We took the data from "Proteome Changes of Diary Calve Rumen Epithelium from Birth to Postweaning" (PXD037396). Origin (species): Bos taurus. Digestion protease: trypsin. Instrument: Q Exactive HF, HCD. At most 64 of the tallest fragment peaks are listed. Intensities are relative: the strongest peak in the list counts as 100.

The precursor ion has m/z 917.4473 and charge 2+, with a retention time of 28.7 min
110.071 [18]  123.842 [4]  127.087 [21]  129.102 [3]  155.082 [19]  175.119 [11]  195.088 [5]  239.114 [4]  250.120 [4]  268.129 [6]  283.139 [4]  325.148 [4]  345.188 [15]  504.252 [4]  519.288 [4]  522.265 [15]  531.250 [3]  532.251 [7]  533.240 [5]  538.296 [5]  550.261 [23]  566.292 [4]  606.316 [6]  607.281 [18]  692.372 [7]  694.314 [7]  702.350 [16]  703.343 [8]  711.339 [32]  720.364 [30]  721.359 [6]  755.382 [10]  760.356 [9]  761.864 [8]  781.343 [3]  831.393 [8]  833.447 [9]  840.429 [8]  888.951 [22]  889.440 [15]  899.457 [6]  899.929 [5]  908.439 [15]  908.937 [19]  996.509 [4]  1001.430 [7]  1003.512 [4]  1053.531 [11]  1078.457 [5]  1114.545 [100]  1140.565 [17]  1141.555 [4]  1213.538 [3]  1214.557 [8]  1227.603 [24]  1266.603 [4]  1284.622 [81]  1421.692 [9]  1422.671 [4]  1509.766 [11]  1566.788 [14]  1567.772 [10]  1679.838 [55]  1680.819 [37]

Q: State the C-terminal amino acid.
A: Arginine, i.e. R.

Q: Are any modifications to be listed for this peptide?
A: Yes, this peptide carries cyclisation to pyroglutamate on the N-terminus.

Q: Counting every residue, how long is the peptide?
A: A total of 18 residues.

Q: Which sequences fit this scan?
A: (pyro)-QSLTHGSSGYINSSGSLR (probable, 90%)

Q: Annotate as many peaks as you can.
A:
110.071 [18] [imm H]  123.842 [4] [?]  127.087 [21] [?]  129.102 [3] [?]  155.082 [19] [?]  175.119 [11] [y1]  195.088 [5] [HG internal]  239.114 [4] [TH internal]  250.120 [4] [?]  268.129 [6] [?]  283.139 [4] [?]  325.148 [4] [?]  345.188 [15] [?]  504.252 [4] [?]  519.288 [4] [y5]  522.265 [15] [a5]  531.250 [3] [?]  532.251 [7] [b5-18]  533.240 [5] [b5-17]  538.296 [5] [?]  550.261 [23] [b5]  566.292 [4] [?]  606.316 [6] [y6]  607.281 [18] [b6]  692.372 [7] [?]  694.314 [7] [b7]  702.350 [16] [y7-18]  703.343 [8] [y7-17]  711.339 [32] [y14^2]  720.364 [30] [y7]  721.359 [6] [?]  755.382 [10] [?]  760.356 [9] [?]  761.864 [8] [y15^2]  781.343 [3] [b8]  831.393 [8] [?]  833.447 [9] [y8]  840.429 [8] [?]  888.951 [22] [?]  889.440 [15] [?]  899.457 [6] [?]  899.929 [5] [?]  908.439 [15] [parent-18^2]  908.937 [19] [parent-17^2]  996.509 [4] [y9]  1001.430 [7] [b10]  1003.512 [4] [?]  1053.531 [11] [y10]  1078.457 [5] [?]  1114.545 [100] [?]  1140.565 [17] [y11]  1141.555 [4] [?]  1213.538 [3] [?]  1214.557 [8] [?]  1227.603 [24] [y12]  1266.603 [4] [y13-18]  1284.622 [81] [y13]  1421.692 [9] [y14]  1422.671 [4] [?]  1509.766 [11] [?]  1566.788 [14] [?]  1567.772 [10] [?]  1679.838 [55] [?]  1680.819 [37] [?]